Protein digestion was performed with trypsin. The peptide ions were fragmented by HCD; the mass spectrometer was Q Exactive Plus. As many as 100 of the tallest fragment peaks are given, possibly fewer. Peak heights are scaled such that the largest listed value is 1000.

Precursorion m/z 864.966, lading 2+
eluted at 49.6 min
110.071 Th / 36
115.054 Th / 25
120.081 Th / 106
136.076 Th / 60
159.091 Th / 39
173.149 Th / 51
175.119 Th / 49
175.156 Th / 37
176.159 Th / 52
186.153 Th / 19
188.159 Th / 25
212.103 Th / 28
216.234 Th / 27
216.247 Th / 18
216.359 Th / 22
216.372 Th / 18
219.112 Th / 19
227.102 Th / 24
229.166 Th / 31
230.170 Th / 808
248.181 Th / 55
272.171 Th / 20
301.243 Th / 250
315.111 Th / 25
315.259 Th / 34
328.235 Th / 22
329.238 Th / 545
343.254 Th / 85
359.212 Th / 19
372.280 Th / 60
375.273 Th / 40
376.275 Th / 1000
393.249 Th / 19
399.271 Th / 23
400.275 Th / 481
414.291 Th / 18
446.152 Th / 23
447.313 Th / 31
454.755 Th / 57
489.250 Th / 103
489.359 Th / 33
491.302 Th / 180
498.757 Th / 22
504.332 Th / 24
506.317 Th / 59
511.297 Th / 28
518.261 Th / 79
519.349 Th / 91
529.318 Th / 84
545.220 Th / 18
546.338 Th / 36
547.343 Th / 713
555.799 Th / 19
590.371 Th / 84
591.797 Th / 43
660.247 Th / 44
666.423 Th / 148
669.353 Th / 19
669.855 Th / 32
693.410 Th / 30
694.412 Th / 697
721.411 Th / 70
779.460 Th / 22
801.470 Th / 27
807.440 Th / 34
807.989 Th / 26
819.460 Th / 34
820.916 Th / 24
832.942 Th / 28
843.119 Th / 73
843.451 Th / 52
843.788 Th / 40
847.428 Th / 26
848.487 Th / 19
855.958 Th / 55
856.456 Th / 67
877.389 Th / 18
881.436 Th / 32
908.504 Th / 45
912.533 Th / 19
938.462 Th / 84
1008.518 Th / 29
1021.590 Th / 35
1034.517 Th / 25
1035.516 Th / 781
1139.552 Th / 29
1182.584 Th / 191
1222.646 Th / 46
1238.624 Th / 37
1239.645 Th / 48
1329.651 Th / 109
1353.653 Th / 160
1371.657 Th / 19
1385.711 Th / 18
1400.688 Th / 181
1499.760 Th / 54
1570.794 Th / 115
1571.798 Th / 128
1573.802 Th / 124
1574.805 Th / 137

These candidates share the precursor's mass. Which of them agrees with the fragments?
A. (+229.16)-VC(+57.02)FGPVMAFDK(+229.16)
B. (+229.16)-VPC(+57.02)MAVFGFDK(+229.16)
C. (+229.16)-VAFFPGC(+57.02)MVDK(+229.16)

Choice C, (+229.16)-VAFFPGC(+57.02)MVDK(+229.16).

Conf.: high
Assigned peaks:
y1 376.275
cleaved tag 230.170
y7 1035.516
b3 547.343
b4 694.412
b1 329.238
b2 400.275
a1 301.243
y8 1182.584
y10 1400.688
y2 491.302
b10 1353.653
y9 1329.651
imm F 120.081
a3 519.349
y3 590.371
y6 938.462
y7++ 518.261
y4 721.411
precursor-NH3++ 856.456
a2 372.280
precursor-H2O++ 855.958
int(PGC(+57.02)MVD) 660.247
y8++ 591.797
b9 1238.624
y5 881.436
b8 1139.552
b7 1008.518
int(PGC(+57.02)) 315.111
int(PGC(+57.02)M) 446.152
int(AF) 219.112
b6 848.487
int(PGC(+57.02)MV) 545.220